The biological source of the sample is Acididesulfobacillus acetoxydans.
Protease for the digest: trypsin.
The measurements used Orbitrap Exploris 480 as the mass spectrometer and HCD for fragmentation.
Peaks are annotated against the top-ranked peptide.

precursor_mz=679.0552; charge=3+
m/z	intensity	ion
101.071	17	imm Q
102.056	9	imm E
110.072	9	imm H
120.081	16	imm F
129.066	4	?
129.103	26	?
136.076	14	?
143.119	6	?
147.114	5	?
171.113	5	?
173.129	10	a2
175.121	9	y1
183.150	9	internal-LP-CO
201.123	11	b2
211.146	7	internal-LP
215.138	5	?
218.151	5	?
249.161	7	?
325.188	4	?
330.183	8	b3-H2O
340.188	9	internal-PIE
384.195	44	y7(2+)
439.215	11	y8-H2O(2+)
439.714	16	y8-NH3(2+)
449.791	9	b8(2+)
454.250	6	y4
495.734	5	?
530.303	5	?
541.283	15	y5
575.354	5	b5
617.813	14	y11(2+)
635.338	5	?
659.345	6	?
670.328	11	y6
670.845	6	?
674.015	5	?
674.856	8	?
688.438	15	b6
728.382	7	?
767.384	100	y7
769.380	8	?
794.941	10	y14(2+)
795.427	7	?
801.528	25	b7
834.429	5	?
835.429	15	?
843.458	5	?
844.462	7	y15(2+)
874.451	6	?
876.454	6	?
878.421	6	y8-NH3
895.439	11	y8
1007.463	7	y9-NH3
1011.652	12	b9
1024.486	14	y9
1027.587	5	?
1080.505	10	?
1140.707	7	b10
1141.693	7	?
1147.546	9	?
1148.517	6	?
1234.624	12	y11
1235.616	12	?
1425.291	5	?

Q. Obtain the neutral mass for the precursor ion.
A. Take the m/z, subtract 1.00728, multiply what remains by 3, and you get 2034.144 Da.

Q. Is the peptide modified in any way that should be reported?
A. None to report.

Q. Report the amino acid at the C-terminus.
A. Arginine (R)

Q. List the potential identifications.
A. LSFVKLLPIEQPESHAAR
Probability correct: 99%
Lower-ranked matches: none

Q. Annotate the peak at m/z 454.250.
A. Peak m/z 454.250 -> y4: the last 4 residues (HAAR), charge 1+.

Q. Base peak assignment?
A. m/z 767.384 is assigned as y7, that is, the last 7 residues (PESHAAR), charge 1+.

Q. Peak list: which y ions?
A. y1, y4, y5, y6, y7, y8, y9, y11, y14 and y15.

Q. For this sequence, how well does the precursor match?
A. The error is +8.6 ppm relative to the theoretical m/z of 679.0493.